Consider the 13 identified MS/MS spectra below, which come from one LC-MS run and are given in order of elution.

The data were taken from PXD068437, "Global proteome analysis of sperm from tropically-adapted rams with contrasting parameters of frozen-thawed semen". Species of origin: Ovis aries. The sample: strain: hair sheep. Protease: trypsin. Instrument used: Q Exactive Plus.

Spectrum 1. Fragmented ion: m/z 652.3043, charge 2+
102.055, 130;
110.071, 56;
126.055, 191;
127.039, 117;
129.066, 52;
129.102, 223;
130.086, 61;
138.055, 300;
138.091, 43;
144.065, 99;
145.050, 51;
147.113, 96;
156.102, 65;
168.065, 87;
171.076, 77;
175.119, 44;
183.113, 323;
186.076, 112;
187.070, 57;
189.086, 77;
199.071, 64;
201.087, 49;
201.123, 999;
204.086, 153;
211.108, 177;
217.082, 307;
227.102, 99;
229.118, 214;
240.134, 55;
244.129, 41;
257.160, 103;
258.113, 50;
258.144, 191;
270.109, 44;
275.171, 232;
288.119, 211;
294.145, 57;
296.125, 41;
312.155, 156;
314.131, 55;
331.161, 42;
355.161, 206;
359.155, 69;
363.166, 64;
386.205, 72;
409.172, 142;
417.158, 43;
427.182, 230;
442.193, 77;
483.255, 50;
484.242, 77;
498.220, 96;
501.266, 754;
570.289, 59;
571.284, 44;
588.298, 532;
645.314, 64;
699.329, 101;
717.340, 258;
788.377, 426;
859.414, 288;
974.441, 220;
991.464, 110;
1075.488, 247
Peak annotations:
102.06 a1
129.10 y1-H2O
130.09 y1-NH3
147.11 y1
187.07 internal-DA
189.09 internal-TD-CO
199.07 internal-TD-H2O
201.09 internal-AE
201.12 a2
211.11 b2-H2O
217.08 internal-TD
227.10 internal-PE
229.12 b2
257.16 y2-H2O
258.14 y2-NH3
270.11 internal-TDA-H2O
275.17 y2
288.12 internal-TDA
296.13 internal-ESP-H2O
312.16 b3-H2O
314.13 internal-ESP
355.16 internal-PEQ
359.16 internal-TDAA
386.21 y3-H2O
427.18 b4-H2O
442.19 internal-SPEQ
483.26 y4-H2O
484.24 y4-NH3
498.22 b5-H2O
501.27 y4
570.29 y5-H2O
588.30 y5
699.33 y6-H2O
717.34 y6
788.38 y7
859.41 y8
974.44 y9
1075.49 y10
Call: EVTDAAESPEQK
Conf.: almost certain
Alternatives: none close
Bond coverage: 9 of 11; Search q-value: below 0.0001; Species: Ovis aries

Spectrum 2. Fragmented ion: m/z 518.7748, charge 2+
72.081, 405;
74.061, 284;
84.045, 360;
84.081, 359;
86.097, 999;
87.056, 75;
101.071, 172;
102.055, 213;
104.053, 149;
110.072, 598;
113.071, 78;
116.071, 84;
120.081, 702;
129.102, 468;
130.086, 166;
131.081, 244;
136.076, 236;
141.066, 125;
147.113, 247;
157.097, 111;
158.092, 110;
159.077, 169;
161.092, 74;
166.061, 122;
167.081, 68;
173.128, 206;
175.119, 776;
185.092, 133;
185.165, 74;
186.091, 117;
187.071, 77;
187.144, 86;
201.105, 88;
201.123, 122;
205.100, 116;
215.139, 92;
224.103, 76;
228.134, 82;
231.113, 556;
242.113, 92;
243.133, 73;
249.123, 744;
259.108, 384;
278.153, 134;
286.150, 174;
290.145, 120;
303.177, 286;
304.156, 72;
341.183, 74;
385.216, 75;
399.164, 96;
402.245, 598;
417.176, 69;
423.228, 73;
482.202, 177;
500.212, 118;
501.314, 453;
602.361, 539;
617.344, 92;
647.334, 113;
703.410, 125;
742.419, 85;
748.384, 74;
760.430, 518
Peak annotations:
72.08 immonium V
74.06 immonium T
84.05 immonium E-H2O
101.07 immonium Q
102.06 a1
120.08 immonium F
131.08 internal-GT-CO
141.07 internal-GT-H2O
158.09 y1-NH3
159.08 internal-GT
173.13 internal-TV-CO
175.12 y1
201.12 internal-TV
228.13 internal-VQ
249.12 a2
259.11 b2-H2O
286.15 y2-NH3
303.18 y2
385.22 y3-NH3
402.25 y3
417.18 b4-H2O
501.31 y4
602.36 y5
703.41 y6
742.42 y7-H2O
760.43 y7
Call: EFGTTVVQR
Conf.: almost certain
Alternatives: none close
Bond coverage: 7 of 8; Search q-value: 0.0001; Species: Ovis aries

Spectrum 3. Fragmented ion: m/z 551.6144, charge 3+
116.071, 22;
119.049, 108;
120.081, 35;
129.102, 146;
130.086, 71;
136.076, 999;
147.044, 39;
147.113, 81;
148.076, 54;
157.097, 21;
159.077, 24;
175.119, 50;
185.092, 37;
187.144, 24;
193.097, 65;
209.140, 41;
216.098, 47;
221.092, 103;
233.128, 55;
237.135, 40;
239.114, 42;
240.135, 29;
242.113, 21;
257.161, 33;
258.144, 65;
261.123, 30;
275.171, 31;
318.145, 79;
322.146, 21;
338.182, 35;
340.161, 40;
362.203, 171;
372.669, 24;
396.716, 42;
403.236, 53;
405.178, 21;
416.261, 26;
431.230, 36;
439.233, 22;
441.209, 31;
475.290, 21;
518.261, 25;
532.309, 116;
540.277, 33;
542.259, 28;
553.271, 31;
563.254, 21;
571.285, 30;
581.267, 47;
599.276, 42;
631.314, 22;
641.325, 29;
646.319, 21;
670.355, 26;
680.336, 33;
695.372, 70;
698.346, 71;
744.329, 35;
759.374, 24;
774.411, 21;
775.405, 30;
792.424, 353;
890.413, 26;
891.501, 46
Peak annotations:
129.10 y1-H2O
130.09 y1-NH3
136.08 immonium Y
147.11 y1
159.08 internal-GT
193.10 a2
209.14 internal-HV-CO
216.10 internal-SQ
221.09 b2
233.13 internal-PY-CO
237.14 internal-HV
239.11 internal-TH
257.16 y2-H2O
258.14 y2-NH3
261.12 internal-PY
275.17 y2
318.15 internal-PYG
338.18 internal-THV
340.16 internal-TTH
362.20 y3
372.67 b7-H2O²⁺
396.72 y7²⁺
405.18 b4-H2O
431.23 internal-PYGI
439.23 internal-TTHV
441.21 internal-TTTH
475.29 y4
518.26 internal-PYGIS
532.31 y5
646.32 b12²⁺
695.37 y6
744.33 b7-H2O
774.41 y7-H2O
775.41 y7-NH3
792.42 y7
891.50 y8
Call: YGTTTTHVPYGISQK
Conf.: almost certain
Alternatives: none close
Bond coverage: 9 of 14; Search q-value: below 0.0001

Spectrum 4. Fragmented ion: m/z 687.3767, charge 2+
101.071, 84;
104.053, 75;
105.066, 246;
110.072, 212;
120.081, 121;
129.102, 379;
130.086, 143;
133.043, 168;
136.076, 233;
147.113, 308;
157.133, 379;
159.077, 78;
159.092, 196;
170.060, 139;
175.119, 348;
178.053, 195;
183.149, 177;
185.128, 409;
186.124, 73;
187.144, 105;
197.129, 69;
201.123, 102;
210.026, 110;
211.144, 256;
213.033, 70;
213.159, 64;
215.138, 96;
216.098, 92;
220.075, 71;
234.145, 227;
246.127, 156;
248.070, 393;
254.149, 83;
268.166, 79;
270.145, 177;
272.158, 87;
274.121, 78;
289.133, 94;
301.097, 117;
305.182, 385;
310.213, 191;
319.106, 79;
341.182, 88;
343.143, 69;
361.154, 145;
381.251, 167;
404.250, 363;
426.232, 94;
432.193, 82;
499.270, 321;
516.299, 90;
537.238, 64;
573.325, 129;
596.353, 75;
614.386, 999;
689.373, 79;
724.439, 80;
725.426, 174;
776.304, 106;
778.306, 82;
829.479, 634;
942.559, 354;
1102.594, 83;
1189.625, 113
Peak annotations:
101.07 immonium Q
129.10 y1-H2O
130.09 y1-NH3
133.04 immonium C(cam)
147.11 y1
157.13 a2
159.08 internal-AS
183.15 internal-PI-CO
185.13 b2
201.12 internal-LS
211.14 internal-PI
213.16 internal-IV
216.10 internal-SQ
220.08 internal-SC(+57.02)-CO
234.15 y2
246.13 internal-C(+57.02)L-CO
248.07 internal-SC(+57.02)
254.15 b3-H2O
272.16 b3
274.12 internal-C(+57.02)L
301.10 internal-ASC(+57.02)-H2O
305.18 y3
310.21 internal-PIV
319.11 internal-ASC(+57.02)
343.14 internal-SC(+57.02)L-H2O
361.15 internal-SC(+57.02)L
381.25 internal-PIVA
404.25 y4
426.23 internal-LSQP
432.19 b4
614.39 y6
724.44 y7-H2O
725.43 y7-NH3
829.48 y8
942.56 y9
1102.59 y10
1189.63 y11
Call: LASC(+57.02)LSQPIVASK
Conf.: almost certain
Alternatives: none close
Bond coverage: 9 of 12; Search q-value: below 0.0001; Species: Ovis aries

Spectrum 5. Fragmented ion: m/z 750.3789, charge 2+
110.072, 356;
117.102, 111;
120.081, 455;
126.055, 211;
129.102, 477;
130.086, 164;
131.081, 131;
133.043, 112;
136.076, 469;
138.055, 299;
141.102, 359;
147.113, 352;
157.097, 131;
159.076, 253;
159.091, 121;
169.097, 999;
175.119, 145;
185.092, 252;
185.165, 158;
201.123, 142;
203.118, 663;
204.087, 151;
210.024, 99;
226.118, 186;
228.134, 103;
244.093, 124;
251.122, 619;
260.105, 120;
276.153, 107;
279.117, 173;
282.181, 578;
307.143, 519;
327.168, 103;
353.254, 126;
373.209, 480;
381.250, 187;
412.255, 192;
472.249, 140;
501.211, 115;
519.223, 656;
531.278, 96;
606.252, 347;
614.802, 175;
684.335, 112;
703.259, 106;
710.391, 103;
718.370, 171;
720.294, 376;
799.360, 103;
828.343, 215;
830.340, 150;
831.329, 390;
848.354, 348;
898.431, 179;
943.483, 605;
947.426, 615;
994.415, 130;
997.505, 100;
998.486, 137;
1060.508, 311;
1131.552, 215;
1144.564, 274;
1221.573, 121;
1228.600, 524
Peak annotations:
129.10 y1-H2O
130.09 y1-NH3
131.08 a2
133.04 immonium C(cam)
147.11 y1
159.08 b2
282.18 internal-AIP
307.14 y2
381.25 internal-PAIV
412.26 internal-AIVQ
501.21 y4-H2O
519.22 y4
606.25 y5
614.80 y11²⁺
720.29 y6
830.34 y7-H2O
831.33 y7-NH3
848.35 y7
947.43 y8
1060.51 y9
1131.55 y10
1228.60 y11
Call: SAIPAIVQNSPDC(+57.02)K
Conf.: almost certain
Alternatives: none close
Bond coverage: 11 of 13; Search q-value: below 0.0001

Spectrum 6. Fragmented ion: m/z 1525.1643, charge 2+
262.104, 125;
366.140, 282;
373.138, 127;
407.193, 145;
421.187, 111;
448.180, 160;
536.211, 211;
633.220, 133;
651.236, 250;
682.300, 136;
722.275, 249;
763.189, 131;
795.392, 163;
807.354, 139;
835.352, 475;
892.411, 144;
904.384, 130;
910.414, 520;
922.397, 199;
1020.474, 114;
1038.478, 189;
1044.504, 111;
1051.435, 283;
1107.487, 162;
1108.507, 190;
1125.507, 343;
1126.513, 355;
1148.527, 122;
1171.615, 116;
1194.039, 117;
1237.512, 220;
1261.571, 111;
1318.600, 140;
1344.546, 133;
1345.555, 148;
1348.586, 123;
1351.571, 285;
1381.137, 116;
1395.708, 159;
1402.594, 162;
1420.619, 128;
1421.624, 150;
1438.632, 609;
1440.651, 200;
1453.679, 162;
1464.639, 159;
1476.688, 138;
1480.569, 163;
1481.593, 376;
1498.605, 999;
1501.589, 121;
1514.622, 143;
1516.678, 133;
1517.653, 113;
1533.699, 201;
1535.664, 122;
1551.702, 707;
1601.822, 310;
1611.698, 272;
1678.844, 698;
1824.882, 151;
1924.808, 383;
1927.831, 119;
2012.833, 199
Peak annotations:
262.10 y2
407.19 b3
448.18 y3
536.21 internal-PGHED
651.24 internal-PGHEDD
682.30 b6
795.39 b7
892.41 b8-H2O
910.41 b8
1020.47 b9-H2O
1038.48 b9
1107.49 b10-H2O
1125.51 b10
1126.51 b10 M+1
1344.55 y11
1345.56 y11 M+1
1420.62 b13-H2O
1421.62 b13-NH3
1438.63 b13
1480.57 y13-H2O
1481.59 y13-NH3
1498.61 y13
1516.68 precursor-NH3²⁺
1533.70 b14-H2O
1551.70 b14
1611.70 y14
1924.81 y17
Call: YKDSTSLDQSPTDIPGHEDDALSEWNE
Conf.: highly likely
Alternatives: none close
Bond coverage: 11 of 26; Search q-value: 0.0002

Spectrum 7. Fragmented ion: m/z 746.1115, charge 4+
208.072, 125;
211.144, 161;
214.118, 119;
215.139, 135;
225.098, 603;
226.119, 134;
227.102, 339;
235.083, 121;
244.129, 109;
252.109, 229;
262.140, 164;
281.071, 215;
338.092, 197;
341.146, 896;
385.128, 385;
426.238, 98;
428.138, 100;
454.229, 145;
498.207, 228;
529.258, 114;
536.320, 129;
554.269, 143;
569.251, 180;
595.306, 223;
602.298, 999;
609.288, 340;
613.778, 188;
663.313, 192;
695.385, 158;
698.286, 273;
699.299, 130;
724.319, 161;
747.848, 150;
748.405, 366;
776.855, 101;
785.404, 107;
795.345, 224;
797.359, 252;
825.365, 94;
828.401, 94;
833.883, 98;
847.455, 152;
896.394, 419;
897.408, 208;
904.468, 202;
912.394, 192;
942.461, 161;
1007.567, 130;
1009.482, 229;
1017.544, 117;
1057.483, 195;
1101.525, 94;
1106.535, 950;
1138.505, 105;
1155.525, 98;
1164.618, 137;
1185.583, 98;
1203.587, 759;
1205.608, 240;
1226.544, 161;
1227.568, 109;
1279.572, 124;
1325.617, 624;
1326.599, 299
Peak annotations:
211.14 internal-LP
215.14 internal-LT
225.10 b2
227.10 internal-PE
244.13 y2-H2O
262.14 y2
341.15 internal-PEN
385.13 b3
454.23 internal-PENL
498.21 b4
569.25 b5
595.31 internal-PPLTAD
602.30 y11²⁺
609.29 y5
613.78 b11²⁺
663.31 b12²⁺
698.29 b6
724.32 y6
795.35 y7
797.36 b7
896.39 y8
912.39 b8
1009.48 y9
1106.54 y10
1185.58 y11-H2O
1203.59 y11
1226.54 b11
1325.62 b12
Call: SHC(+57.02)IAEVDKDAVPENLPPLTADFAEDK
Conf.: almost certain
Alternatives: none close
Bond coverage: 17 of 26; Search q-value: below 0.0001

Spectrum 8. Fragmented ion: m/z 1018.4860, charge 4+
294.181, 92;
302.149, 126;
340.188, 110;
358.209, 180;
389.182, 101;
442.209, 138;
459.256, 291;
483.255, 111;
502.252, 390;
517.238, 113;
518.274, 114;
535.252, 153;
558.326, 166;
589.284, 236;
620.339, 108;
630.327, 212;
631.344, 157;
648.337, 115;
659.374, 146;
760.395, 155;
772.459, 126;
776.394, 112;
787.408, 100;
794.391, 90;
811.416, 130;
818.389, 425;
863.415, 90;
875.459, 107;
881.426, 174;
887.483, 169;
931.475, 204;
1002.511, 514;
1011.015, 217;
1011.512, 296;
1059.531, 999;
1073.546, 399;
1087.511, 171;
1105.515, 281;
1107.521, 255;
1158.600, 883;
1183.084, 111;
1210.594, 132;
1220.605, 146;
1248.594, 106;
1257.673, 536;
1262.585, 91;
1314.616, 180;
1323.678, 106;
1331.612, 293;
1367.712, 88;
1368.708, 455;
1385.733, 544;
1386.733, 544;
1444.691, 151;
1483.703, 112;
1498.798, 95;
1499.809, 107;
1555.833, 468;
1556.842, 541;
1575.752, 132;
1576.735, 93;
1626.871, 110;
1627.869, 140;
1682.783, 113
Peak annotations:
294.18 internal-PPV
340.19 internal-PEI
502.25 y4
518.27 b5
589.28 y5
760.40 b7
818.39 y7
931.48 y8
1002.51 y9
1011.02 y18²⁺
1011.51 y18²⁺ M+1
1073.55 y10
1087.51 b10-H2O
1105.52 b10
1183.08 y21²⁺
1210.59 y11
1248.59 y22²⁺
1323.68 y12
1331.61 b12
1444.69 b13
1483.70 y26²⁺
1575.75 b14
1682.78 y15
Call: HSPPVLEEESPEIMMNTEPLKDEDLHAAITQSPEEK
Conf.: highly likely
Alternatives: none close
Bond coverage: 17 of 35; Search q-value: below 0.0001

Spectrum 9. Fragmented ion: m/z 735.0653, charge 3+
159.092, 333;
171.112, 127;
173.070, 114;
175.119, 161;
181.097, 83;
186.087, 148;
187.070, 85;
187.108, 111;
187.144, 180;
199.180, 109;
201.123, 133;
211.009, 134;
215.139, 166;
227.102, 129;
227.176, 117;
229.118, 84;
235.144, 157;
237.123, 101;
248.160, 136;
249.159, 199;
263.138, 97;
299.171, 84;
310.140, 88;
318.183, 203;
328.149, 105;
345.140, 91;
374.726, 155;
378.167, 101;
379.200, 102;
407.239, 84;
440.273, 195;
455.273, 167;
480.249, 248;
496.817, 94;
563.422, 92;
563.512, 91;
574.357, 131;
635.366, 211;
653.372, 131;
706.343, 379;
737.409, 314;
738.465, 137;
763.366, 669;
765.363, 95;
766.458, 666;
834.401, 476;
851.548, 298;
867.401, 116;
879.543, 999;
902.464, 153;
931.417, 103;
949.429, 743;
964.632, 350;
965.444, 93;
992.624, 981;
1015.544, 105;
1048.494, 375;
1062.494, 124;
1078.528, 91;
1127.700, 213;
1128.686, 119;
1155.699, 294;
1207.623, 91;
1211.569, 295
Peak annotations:
171.11 internal-IG
181.10 y3-H2O²⁺
186.09 internal-GQ
187.07 internal-DA
187.14 internal-TL-CO
199.18 internal-LL-CO
215.14 internal-TL
227.10 internal-PE
227.18 internal-LL
235.14 internal-YV-CO
248.16 y2
263.14 internal-YV
299.17 internal-IGQ
310.14 internal-PET-H2O
318.18 b6-H2O²⁺
328.15 internal-PET
374.73 b7-H2O²⁺
378.17 internal-YVD
379.20 y3
440.27 b8²⁺
455.27 b4
480.25 y4
496.82 b9²⁺
635.37 b6-H2O
653.37 b6
706.34 y6
738.47 a7
763.37 y7
766.46 b7
834.40 y8
851.55 a8
879.54 b8
931.42 y9-H2O
949.43 y9
964.63 a9
992.62 b9
1048.49 y10
1127.70 a10
1155.70 b10
1211.57 y11
Call: RIGQPTLLLYVDAGPETMTK
Conf.: almost certain
Alternatives: none close
Bond coverage: 13 of 19; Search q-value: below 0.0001; Species: Ovis aries

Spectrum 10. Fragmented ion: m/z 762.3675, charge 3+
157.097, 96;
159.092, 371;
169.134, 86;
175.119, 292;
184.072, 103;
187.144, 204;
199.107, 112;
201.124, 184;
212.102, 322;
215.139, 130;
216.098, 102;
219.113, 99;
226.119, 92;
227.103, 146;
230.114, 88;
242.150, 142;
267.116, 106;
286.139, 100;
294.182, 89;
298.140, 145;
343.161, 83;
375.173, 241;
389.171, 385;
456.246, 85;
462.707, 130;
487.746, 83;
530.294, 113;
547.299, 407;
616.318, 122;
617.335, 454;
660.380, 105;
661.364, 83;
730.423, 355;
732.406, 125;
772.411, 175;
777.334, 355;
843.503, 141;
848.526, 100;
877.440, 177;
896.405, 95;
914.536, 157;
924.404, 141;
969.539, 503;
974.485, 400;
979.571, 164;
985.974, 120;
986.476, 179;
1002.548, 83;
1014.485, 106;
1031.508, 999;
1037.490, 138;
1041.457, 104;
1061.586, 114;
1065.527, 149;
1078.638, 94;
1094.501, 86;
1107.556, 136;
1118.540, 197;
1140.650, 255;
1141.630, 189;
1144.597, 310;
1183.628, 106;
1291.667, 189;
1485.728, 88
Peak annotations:
175.12 y1
267.12 a2
530.29 y4
617.34 y5
730.42 y6
843.50 y7
914.54 y8
1140.65 y10
Call: YMESNAAQYSPEALLSIQNR
Conf.: highly likely
Alternatives: none close
Bond coverage: 7 of 19; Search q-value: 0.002

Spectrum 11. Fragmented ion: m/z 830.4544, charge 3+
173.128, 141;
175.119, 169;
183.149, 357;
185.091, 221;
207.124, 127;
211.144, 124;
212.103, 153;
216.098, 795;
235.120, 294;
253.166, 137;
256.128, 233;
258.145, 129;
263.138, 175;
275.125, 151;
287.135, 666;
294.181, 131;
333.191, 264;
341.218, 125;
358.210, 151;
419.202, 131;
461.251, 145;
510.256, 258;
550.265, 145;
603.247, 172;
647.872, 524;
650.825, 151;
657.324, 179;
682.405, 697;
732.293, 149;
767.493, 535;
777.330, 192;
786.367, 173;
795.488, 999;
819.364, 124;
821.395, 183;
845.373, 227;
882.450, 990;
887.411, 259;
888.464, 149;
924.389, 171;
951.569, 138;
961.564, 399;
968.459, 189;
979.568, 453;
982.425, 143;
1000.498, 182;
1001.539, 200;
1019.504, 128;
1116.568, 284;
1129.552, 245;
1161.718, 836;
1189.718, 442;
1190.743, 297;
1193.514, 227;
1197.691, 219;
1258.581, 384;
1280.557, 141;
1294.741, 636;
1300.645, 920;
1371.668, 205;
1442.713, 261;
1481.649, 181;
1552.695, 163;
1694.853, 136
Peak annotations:
175.12 b3-H2O²⁺
253.17 b2-NH3
333.19 y2
358.21 internal-PFI
419.20 internal-PSPH
510.26 y8²⁺
550.27 y9-NH3²⁺
650.83 y11²⁺
682.41 b6
767.49 a7
795.49 b7
882.45 y7
961.56 b9-H2O
979.57 b9
1019.50 y8
1116.57 y9
1161.72 a11
1189.72 b11
1300.65 y11
1694.85 y15
Call: LRPAPFIPSPIPSPHPAYAFWK
Conf.: highly likely
Alternatives: none close
Bond coverage: 8 of 21; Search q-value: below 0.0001

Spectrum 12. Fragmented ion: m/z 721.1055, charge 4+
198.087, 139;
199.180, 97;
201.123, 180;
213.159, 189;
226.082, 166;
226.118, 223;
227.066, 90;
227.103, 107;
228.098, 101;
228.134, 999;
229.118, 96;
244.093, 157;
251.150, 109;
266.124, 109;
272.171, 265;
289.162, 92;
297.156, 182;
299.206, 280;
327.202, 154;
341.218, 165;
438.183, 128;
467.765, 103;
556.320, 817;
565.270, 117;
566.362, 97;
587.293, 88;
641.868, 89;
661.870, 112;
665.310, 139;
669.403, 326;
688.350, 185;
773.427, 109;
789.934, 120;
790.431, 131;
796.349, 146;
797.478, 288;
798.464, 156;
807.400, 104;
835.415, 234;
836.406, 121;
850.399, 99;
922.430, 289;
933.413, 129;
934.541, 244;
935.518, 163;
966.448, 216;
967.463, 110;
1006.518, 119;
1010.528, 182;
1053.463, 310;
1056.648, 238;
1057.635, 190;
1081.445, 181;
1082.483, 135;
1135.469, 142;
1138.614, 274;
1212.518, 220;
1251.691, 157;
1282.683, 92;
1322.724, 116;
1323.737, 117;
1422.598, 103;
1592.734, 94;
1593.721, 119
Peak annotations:
228.13 b3
299.21 a4
327.20 b4
438.18 y3
665.31 y5
796.35 y6
933.41 y7
1135.47 y9
1592.73 y14
Call: VGAVIVEQDGAHLGLTSVSDHMNLC(+57.02)MK
Conf.: highly likely
Alternatives: none close
Bond coverage: 8 of 26; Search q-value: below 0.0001

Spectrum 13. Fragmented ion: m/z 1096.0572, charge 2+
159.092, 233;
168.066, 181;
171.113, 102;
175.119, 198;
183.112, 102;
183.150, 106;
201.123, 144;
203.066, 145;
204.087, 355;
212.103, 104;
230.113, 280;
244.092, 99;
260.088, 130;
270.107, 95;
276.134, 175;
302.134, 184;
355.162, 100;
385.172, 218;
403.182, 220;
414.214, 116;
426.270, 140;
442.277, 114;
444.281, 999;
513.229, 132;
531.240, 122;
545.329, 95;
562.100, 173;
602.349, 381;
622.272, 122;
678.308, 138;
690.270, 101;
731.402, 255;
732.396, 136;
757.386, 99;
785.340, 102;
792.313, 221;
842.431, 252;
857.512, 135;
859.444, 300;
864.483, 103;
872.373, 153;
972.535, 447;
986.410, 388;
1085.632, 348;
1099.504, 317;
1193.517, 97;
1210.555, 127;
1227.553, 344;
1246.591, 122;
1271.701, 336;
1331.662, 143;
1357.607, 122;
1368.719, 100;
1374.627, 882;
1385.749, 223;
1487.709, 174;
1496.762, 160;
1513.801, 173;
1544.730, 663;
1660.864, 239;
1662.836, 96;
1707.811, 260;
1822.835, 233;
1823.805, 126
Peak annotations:
159.09 immonium W
183.11 internal-VT-H2O
201.12 internal-VT
203.07 b2
212.10 internal-TQ-H2O
230.11 internal-TQ
276.13 internal-QF
302.13 b3
385.17 b4-H2O
403.18 b4
414.21 internal-NWL
426.27 y4-H2O
444.28 y4
513.23 b5-H2O
531.24 b5
545.33 y5
602.35 y6
678.31 b6
842.43 y8-NH3
859.44 y8
972.54 y9
1271.70 y11
1368.72 y12-NH3
1385.75 y12
1496.76 y13-NH3
1513.80 y13
1660.86 y14
Call: SDVTQFQNWLLQEGTPSIK
Conf.: almost certain
Alternatives: none close
Bond coverage: 12 of 18; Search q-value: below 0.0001; Species: Ovis aries